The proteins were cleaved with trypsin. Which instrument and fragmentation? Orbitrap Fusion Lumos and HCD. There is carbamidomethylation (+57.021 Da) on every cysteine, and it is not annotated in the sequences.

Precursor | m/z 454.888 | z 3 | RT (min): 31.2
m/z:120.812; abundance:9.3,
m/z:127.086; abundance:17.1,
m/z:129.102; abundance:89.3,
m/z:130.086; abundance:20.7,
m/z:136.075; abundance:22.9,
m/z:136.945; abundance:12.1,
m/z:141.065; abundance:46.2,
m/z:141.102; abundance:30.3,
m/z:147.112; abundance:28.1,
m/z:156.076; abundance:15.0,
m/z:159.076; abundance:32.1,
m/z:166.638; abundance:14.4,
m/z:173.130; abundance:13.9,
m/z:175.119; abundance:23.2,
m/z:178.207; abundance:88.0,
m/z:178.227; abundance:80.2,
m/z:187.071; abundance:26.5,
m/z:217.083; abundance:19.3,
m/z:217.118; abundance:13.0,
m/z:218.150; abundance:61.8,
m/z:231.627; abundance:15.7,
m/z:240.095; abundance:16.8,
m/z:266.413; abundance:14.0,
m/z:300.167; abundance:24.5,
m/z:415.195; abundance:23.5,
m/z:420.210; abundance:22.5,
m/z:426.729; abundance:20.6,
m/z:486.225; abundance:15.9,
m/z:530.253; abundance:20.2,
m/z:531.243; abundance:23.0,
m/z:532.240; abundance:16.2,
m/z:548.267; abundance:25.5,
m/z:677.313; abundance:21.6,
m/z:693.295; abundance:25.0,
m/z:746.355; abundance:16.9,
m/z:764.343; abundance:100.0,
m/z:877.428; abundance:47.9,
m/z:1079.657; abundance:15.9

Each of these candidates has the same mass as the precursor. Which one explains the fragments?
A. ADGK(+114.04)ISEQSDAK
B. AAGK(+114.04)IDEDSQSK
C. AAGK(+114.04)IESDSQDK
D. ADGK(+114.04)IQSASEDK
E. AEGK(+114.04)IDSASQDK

Answer: A
Ion types: b and y; matched: 9 for A, 2 for B, 1 for C, 6 for D and 2 for E.

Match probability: 0.99
Fragment ions: 129.102 y1-H2O, 130.086 y1-NH3, 147.112 y1, 159.076 a2, 187.071 b2, 217.083 SE internal, 218.150 y2, 300.167 GK(+114.04) internal, 415.195 DGK(+114.04) internal, 420.210 y4, 486.225 b4, 530.253 y5-H2O, 531.243 y5-NH3, 548.267 y5, 677.313 y6, 764.343 y7, 877.428 y8